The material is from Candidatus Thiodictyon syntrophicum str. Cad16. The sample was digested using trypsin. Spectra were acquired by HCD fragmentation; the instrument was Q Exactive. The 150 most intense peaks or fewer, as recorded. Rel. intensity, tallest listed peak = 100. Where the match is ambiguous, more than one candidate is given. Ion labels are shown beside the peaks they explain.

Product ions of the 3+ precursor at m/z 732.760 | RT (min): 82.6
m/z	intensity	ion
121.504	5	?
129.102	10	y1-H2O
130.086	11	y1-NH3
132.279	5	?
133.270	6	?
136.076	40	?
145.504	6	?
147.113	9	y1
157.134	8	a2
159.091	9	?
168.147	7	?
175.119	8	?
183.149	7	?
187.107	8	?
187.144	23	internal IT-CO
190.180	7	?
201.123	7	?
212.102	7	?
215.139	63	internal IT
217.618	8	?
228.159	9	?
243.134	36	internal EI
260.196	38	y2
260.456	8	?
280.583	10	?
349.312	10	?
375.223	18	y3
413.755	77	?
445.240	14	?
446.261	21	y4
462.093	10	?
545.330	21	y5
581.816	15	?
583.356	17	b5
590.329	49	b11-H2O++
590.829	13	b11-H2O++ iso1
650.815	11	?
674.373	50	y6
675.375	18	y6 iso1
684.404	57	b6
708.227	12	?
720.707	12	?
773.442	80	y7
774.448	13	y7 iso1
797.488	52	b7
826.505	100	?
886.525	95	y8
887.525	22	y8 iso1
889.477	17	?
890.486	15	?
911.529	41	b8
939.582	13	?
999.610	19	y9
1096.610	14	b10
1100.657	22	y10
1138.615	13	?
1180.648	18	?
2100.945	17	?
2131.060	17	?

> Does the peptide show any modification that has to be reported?
Negative.

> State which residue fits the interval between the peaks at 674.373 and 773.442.
A difference of 99.069 is observed; it matches valine (V), residue mass 99.068.

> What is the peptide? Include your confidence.
ALREITINGQTILVEVADLK [very high]

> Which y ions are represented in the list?
y1, y2, y3, y4, y5, y6, y7, y8, y9 and y10.

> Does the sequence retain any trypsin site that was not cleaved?
Uncut after R3; total 1.